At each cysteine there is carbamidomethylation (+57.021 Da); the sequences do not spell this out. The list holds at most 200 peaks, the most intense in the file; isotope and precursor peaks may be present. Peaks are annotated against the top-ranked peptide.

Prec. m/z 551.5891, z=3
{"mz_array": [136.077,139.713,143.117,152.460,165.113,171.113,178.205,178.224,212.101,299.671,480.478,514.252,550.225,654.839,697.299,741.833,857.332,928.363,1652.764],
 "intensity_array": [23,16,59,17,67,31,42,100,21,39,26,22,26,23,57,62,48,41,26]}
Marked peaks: y6 at 697.299 | y7 +C at 857.332 | y8 +A at 928.363 | y12++ at 741.833 | b2 +AV at 171.113 | a2 at 143.117 | p at 1652.764
Proposed peptides:
1. AVPTNK(gg)ACFDCGAK (confidence 90%)
Calculated monoisotopic mass: 1651.7447 Da; Mass error: +0.5 ppm; Matched intensity: 43%; Bond coverage: 4 of 13; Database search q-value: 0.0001; Protein match: ADP-ribosylation factor GTPase-activating protein 2 (ARFGAP2, Q8N6H7); Protein positions: 19-32; Taxon: Homo sapiens; Precursor neutral mass: 1651.745 Da; Order taken from the database: A1-V2, P3-K6, F9-K14

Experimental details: The sample comes from Homo sapiens. Digestion: trypsin. Instrument and fragmentation method: Orbitrap Fusion Lumos, HCD.